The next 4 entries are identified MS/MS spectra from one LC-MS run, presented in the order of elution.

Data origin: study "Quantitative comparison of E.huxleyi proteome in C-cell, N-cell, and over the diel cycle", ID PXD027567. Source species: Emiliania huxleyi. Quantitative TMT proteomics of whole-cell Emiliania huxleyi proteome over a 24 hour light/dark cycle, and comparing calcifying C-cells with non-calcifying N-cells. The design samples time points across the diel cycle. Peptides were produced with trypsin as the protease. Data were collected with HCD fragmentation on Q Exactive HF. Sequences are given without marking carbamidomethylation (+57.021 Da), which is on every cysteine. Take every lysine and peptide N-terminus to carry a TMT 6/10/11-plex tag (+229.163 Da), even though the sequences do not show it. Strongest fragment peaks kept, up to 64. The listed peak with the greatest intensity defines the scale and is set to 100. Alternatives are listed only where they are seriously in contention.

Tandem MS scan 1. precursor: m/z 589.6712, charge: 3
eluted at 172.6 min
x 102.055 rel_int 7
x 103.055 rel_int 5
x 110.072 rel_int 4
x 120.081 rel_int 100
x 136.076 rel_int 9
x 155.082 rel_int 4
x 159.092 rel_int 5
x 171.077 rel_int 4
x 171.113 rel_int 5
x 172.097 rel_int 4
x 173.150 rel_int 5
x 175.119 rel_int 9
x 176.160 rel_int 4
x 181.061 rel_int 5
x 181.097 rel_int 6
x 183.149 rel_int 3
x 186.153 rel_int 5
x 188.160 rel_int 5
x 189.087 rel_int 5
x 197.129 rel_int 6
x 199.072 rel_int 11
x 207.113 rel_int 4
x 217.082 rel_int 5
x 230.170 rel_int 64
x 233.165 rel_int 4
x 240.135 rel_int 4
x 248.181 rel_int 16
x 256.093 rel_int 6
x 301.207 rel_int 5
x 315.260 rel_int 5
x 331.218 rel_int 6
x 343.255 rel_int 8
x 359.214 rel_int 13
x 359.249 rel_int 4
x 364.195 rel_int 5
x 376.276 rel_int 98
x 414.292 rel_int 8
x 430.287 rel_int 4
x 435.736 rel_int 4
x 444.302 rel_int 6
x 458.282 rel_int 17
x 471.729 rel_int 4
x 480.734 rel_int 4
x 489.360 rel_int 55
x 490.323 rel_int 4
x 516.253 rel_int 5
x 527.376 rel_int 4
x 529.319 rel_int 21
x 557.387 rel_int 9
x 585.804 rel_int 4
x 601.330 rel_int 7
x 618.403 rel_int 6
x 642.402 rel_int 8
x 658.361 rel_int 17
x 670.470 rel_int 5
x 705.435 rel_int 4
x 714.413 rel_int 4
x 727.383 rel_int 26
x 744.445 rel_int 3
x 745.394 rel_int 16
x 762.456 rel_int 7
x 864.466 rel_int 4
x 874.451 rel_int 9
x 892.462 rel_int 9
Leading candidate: EVAESFLGSEIK, firm, 99%
PTMs: only the fixed ones; Elemental formula: C74[13C]8H133N15[15N]2O25; Error: +2.8 ppm; Bond coverage: 11 of 11; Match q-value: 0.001
Peaks accounted for:
x 102.055 rel_int 7 ann E immonium
x 103.055 rel_int 5 ann unknown
x 110.072 rel_int 4 ann unknown
x 120.081 rel_int 100 ann F immonium
x 136.076 rel_int 9 ann unknown
x 155.082 rel_int 4 ann unknown
x 159.092 rel_int 5 ann unknown
x 171.077 rel_int 4 ann unknown
x 171.113 rel_int 5 ann internal-VA
x 172.097 rel_int 4 ann unknown
x 173.150 rel_int 5 ann unknown
x 175.119 rel_int 9 ann unknown
x 176.160 rel_int 4 ann unknown
x 181.061 rel_int 5 ann unknown
x 181.097 rel_int 6 ann unknown
x 183.149 rel_int 3 ann unknown
x 186.153 rel_int 5 ann unknown
x 188.160 rel_int 5 ann unknown
x 189.087 rel_int 5 ann internal-ES-CO
x 197.129 rel_int 6 ann unknown
x 199.072 rel_int 11 ann internal-ES-H2O
x 207.113 rel_int 4 ann unknown
x 217.082 rel_int 5 ann internal-ES
x 230.170 rel_int 64 ann intact tag
x 233.165 rel_int 4 ann unknown
x 240.135 rel_int 4 ann unknown
x 248.181 rel_int 16 ann unknown
x 256.093 rel_int 6 ann unknown
x 301.207 rel_int 5 ann unknown
x 315.260 rel_int 5 ann unknown
x 331.218 rel_int 6 ann a1
x 343.255 rel_int 8 ann unknown
x 359.214 rel_int 13 ann b1
x 359.249 rel_int 4 ann y1-NH3
x 364.195 rel_int 5 ann unknown
x 376.276 rel_int 98 ann y1
x 414.292 rel_int 8 ann unknown
x 430.287 rel_int 4 ann a2
x 435.736 rel_int 4 ann unknown
x 444.302 rel_int 6 ann unknown
x 458.282 rel_int 17 ann b2
x 471.729 rel_int 4 ann unknown
x 480.734 rel_int 4 ann unknown
x 489.360 rel_int 55 ann y2
x 490.323 rel_int 4 ann unknown
x 516.253 rel_int 5 ann unknown
x 527.376 rel_int 4 ann unknown
x 529.319 rel_int 21 ann b3
x 557.387 rel_int 9 ann unknown
x 585.804 rel_int 4 ann unknown
x 601.330 rel_int 7 ann unknown
x 618.403 rel_int 6 ann y3
x 642.402 rel_int 8 ann unknown
x 658.361 rel_int 17 ann b4
x 670.470 rel_int 5 ann unknown
x 705.435 rel_int 4 ann y4
x 714.413 rel_int 4 ann unknown
x 727.383 rel_int 26 ann b5-H2O
x 744.445 rel_int 3 ann y5-H2O
x 745.394 rel_int 16 ann b5
x 762.456 rel_int 7 ann y5
x 864.466 rel_int 4 ann a6
x 874.451 rel_int 9 ann b6-H2O
x 892.462 rel_int 9 ann b6

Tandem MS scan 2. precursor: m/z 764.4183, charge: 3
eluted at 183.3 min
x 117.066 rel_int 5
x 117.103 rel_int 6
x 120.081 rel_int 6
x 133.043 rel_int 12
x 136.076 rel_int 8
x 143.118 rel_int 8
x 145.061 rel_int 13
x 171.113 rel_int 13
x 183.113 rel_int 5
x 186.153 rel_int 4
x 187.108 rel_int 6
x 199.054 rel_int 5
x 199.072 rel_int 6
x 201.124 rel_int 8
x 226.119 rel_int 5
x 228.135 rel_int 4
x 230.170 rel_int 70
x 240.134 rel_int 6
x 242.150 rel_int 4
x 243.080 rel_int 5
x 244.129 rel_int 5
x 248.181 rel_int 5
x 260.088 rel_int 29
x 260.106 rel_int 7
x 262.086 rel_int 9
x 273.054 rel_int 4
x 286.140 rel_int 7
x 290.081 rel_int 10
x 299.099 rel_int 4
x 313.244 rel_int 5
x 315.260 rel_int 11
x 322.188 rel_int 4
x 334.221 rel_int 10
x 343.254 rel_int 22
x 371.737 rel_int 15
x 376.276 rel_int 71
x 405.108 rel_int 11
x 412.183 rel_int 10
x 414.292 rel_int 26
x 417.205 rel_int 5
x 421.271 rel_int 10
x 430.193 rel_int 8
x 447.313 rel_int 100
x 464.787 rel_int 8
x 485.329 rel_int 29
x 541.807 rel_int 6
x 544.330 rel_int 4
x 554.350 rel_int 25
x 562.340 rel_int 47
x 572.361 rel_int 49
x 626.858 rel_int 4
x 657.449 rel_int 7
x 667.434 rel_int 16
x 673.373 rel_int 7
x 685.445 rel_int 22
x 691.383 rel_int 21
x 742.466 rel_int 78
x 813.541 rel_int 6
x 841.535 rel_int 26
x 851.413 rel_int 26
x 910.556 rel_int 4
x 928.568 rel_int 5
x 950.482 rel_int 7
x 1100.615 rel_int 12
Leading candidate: LAASLGVSGDLGAVCEDAK, firm, 99%
PTMs: only the fixed ones; Elemental formula: C92[13C]8H169N23[15N]2O33S; Error: +3.8 ppm; Bond coverage: 15 of 18; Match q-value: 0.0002
Peaks accounted for:
x 117.066 rel_int 5 ann internal-SG-CO
x 117.103 rel_int 6 ann unknown
x 120.081 rel_int 6 ann unknown
x 133.043 rel_int 12 ann C(cam) immonium
x 136.076 rel_int 8 ann unknown
x 143.118 rel_int 8 ann internal-LG-CO
x 145.061 rel_int 13 ann internal-SG
x 171.113 rel_int 13 ann internal-LG
x 183.113 rel_int 5 ann internal-SL-H2O
x 186.153 rel_int 4 ann unknown
x 187.108 rel_int 6 ann internal-VS
x 199.054 rel_int 5 ann unknown
x 199.072 rel_int 6 ann unknown
x 201.124 rel_int 8 ann internal-SL
x 226.119 rel_int 5 ann internal-GVS-H2O
x 228.135 rel_int 4 ann internal-GAV
x 230.170 rel_int 70 ann intact tag
x 240.134 rel_int 6 ann unknown
x 242.150 rel_int 4 ann internal-LGA
x 243.080 rel_int 5 ann unknown
x 244.129 rel_int 5 ann internal-GVS
x 248.181 rel_int 5 ann unknown
x 260.088 rel_int 29 ann internal-SGD
x 260.106 rel_int 7 ann internal-VC
x 262.086 rel_int 9 ann internal-CE-CO
x 273.054 rel_int 4 ann unknown
x 286.140 rel_int 7 ann internal-GDL
x 290.081 rel_int 10 ann internal-CE
x 299.099 rel_int 4 ann unknown
x 313.244 rel_int 5 ann unknown
x 315.260 rel_int 11 ann a1
x 322.188 rel_int 4 ann unknown
x 334.221 rel_int 10 ann unknown
x 343.254 rel_int 22 ann b1
x 371.737 rel_int 15 ann unknown
x 376.276 rel_int 71 ann y1
x 405.108 rel_int 11 ann internal-CED
x 412.183 rel_int 10 ann unknown
x 414.292 rel_int 26 ann b2
x 417.205 rel_int 5 ann y5-H2O++
x 421.271 rel_int 10 ann unknown
x 430.193 rel_int 8 ann unknown
x 447.313 rel_int 100 ann y2
x 464.787 rel_int 8 ann unknown
x 485.329 rel_int 29 ann b3
x 541.807 rel_int 6 ann unknown
x 544.330 rel_int 4 ann y3-H2O
x 554.350 rel_int 25 ann b4-H2O
x 562.340 rel_int 47 ann y3
x 572.361 rel_int 49 ann b4
x 626.858 rel_int 4 ann unknown
x 657.449 rel_int 7 ann a5
x 667.434 rel_int 16 ann b5-H2O
x 673.373 rel_int 7 ann y4-H2O
x 685.445 rel_int 22 ann b5
x 691.383 rel_int 21 ann y4
x 742.466 rel_int 78 ann b6
x 813.541 rel_int 6 ann a7
x 841.535 rel_int 26 ann b7
x 851.413 rel_int 26 ann y5
x 910.556 rel_int 4 ann b8-H2O
x 928.568 rel_int 5 ann b8
x 950.482 rel_int 7 ann y6
x 1100.615 rel_int 12 ann b10

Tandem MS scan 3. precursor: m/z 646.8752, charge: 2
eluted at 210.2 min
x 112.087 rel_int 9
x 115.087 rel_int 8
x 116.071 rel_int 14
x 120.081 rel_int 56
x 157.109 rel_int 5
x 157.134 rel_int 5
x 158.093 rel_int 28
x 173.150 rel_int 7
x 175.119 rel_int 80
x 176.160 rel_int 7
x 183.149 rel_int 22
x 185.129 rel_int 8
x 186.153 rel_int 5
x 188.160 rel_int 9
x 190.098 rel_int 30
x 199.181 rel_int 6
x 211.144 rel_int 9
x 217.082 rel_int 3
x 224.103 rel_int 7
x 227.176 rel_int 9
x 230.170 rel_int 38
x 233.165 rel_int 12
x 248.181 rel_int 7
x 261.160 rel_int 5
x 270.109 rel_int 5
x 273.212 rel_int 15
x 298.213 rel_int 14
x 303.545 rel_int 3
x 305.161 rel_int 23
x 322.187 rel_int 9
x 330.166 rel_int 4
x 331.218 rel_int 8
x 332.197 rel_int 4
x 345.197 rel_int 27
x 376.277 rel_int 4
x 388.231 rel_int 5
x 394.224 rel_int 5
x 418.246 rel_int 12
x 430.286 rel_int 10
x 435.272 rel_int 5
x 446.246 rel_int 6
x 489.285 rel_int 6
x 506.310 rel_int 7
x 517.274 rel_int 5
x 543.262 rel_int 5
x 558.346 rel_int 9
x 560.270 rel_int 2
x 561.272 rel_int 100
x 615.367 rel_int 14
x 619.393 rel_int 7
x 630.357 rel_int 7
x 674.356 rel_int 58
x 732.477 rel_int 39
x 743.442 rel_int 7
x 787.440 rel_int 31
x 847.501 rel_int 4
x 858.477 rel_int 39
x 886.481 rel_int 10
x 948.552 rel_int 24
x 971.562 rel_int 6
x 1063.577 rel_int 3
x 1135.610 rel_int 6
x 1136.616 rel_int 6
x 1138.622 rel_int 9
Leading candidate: DTDILALFR, firm, 99%
PTMs: only the fixed ones; Elemental formula: C56[13C]4H98N13[15N]O17; Error: +1.5 ppm; Bond coverage: 8 of 8; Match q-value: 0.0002; From protein: Ribulose bisphosphate carboxylase large chain (rbcL, Q4G3F4)
Peaks accounted for:
x 112.087 rel_int 9 ann R-NH3 immonium
x 115.087 rel_int 8 ann unknown
x 116.071 rel_int 14 ann unknown
x 120.081 rel_int 56 ann F immonium
x 157.109 rel_int 5 ann y1-H2O
x 157.134 rel_int 5 ann internal-LA-CO
x 158.093 rel_int 28 ann y1-NH3
x 173.150 rel_int 7 ann unknown
x 175.119 rel_int 80 ann y1
x 176.160 rel_int 7 ann unknown
x 183.149 rel_int 22 ann unknown
x 185.129 rel_int 8 ann internal-LA
x 186.153 rel_int 5 ann unknown
x 188.160 rel_int 9 ann unknown
x 190.098 rel_int 30 ann unknown
x 199.181 rel_int 6 ann internal-IL-CO
x 211.144 rel_int 9 ann unknown
x 217.082 rel_int 3 ann internal-TD
x 224.103 rel_int 7 ann unknown
x 227.176 rel_int 9 ann internal-IL
x 230.170 rel_int 38 ann intact tag
x 233.165 rel_int 12 ann internal-LF-CO
x 248.181 rel_int 7 ann unknown
x 261.160 rel_int 5 ann internal-LF
x 270.109 rel_int 5 ann unknown
x 273.212 rel_int 15 ann unknown
x 298.213 rel_int 14 ann internal-ILA
x 303.545 rel_int 3 ann unknown
x 305.161 rel_int 23 ann y2-NH3
x 322.187 rel_int 9 ann y2
x 330.166 rel_int 4 ann internal-TDI
x 331.218 rel_int 8 ann unknown
x 332.197 rel_int 4 ann internal-ALF
x 345.197 rel_int 27 ann b1
x 376.277 rel_int 4 ann unknown
x 388.231 rel_int 5 ann unknown
x 394.224 rel_int 5 ann unknown
x 418.246 rel_int 12 ann a2
x 430.286 rel_int 10 ann unknown
x 435.272 rel_int 5 ann y3
x 446.246 rel_int 6 ann b2
x 489.285 rel_int 6 ann y4-NH3
x 506.310 rel_int 7 ann y4
x 517.274 rel_int 5 ann unknown
x 543.262 rel_int 5 ann b3-H2O
x 558.346 rel_int 9 ann unknown
x 560.270 rel_int 2 ann unknown
x 561.272 rel_int 100 ann b3
x 615.367 rel_int 14 ann unknown
x 619.393 rel_int 7 ann y5
x 630.357 rel_int 7 ann unknown
x 674.356 rel_int 58 ann b4
x 732.477 rel_int 39 ann y6
x 743.442 rel_int 7 ann unknown
x 787.440 rel_int 31 ann b5
x 847.501 rel_int 4 ann y7
x 858.477 rel_int 39 ann b6
x 886.481 rel_int 10 ann unknown
x 948.552 rel_int 24 ann y8
x 971.562 rel_int 6 ann b7
x 1063.577 rel_int 3 ann unknown
x 1135.610 rel_int 6 ann unknown
x 1136.616 rel_int 6 ann unknown
x 1138.622 rel_int 9 ann unknown

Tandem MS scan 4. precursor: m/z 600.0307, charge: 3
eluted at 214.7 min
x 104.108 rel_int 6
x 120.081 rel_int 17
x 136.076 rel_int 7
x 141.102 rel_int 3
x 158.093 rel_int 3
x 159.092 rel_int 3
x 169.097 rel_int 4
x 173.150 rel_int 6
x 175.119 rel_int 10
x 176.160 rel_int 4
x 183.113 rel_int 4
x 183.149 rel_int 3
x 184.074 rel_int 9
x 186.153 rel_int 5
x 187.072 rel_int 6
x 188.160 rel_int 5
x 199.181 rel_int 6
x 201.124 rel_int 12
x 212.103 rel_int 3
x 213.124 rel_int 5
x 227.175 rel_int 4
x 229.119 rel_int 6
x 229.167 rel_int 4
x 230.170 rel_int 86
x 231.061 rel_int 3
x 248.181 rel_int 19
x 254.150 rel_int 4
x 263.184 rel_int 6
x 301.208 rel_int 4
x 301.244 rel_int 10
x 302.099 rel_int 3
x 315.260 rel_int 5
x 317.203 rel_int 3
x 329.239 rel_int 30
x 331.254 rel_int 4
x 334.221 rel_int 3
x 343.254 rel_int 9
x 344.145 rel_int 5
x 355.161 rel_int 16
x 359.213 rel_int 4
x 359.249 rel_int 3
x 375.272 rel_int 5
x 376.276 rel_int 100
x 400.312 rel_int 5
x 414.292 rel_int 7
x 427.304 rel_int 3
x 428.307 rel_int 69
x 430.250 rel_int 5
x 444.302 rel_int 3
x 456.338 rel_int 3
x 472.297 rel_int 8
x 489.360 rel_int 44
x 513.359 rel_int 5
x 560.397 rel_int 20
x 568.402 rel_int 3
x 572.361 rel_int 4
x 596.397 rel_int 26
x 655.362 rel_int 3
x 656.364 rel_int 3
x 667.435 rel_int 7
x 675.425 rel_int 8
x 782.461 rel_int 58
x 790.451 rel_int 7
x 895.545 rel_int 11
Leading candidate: VVPAADLLDDALK, firm, 99%
PTMs: only the fixed ones; Elemental formula: C76[13C]8H142N16[15N]2O24; Error: +2.7 ppm; Bond coverage: 11 of 12; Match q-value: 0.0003
Peaks accounted for:
x 104.108 rel_int 6 ann unknown
x 120.081 rel_int 17 ann unknown
x 136.076 rel_int 7 ann unknown
x 141.102 rel_int 3 ann internal-PA-CO
x 158.093 rel_int 3 ann unknown
x 159.092 rel_int 3 ann unknown
x 169.097 rel_int 4 ann internal-PA
x 173.150 rel_int 6 ann unknown
x 175.119 rel_int 10 ann unknown
x 176.160 rel_int 4 ann unknown
x 183.113 rel_int 4 ann unknown
x 183.149 rel_int 3 ann unknown
x 184.074 rel_int 9 ann unknown
x 186.153 rel_int 5 ann unknown
x 187.072 rel_int 6 ann internal-AD
x 188.160 rel_int 5 ann unknown
x 199.181 rel_int 6 ann internal-LL-CO
x 201.124 rel_int 12 ann internal-DL-CO
x 212.103 rel_int 3 ann unknown
x 213.124 rel_int 5 ann unknown
x 227.175 rel_int 4 ann internal-LL
x 229.119 rel_int 6 ann internal-DL
x 229.167 rel_int 4 ann unknown
x 230.170 rel_int 86 ann intact tag
x 231.061 rel_int 3 ann internal-DD
x 248.181 rel_int 19 ann unknown
x 254.150 rel_int 4 ann unknown
x 263.184 rel_int 6 ann unknown
x 301.208 rel_int 4 ann unknown
x 301.244 rel_int 10 ann a1
x 302.099 rel_int 3 ann internal-DDA
x 315.260 rel_int 5 ann unknown
x 317.203 rel_int 3 ann unknown
x 329.239 rel_int 30 ann b1
x 331.254 rel_int 4 ann unknown
x 334.221 rel_int 3 ann unknown
x 343.254 rel_int 9 ann unknown
x 344.145 rel_int 5 ann internal-LDD
x 355.161 rel_int 16 ann internal-PAAD
x 359.213 rel_int 4 ann unknown
x 359.249 rel_int 3 ann y1-NH3
x 375.272 rel_int 5 ann unknown
x 376.276 rel_int 100 ann y1
x 400.312 rel_int 5 ann a2
x 414.292 rel_int 7 ann unknown
x 427.304 rel_int 3 ann unknown
x 428.307 rel_int 69 ann b2
x 430.250 rel_int 5 ann unknown
x 444.302 rel_int 3 ann unknown
x 456.338 rel_int 3 ann unknown
x 472.297 rel_int 8 ann unknown
x 489.360 rel_int 44 ann y2
x 513.359 rel_int 5 ann unknown
x 560.397 rel_int 20 ann y3
x 568.402 rel_int 3 ann a4
x 572.361 rel_int 4 ann unknown
x 596.397 rel_int 26 ann b4
x 655.362 rel_int 3 ann unknown
x 656.364 rel_int 3 ann unknown
x 667.435 rel_int 7 ann b5
x 675.425 rel_int 8 ann y4
x 782.461 rel_int 58 ann b6
x 790.451 rel_int 7 ann y5
x 895.545 rel_int 11 ann b7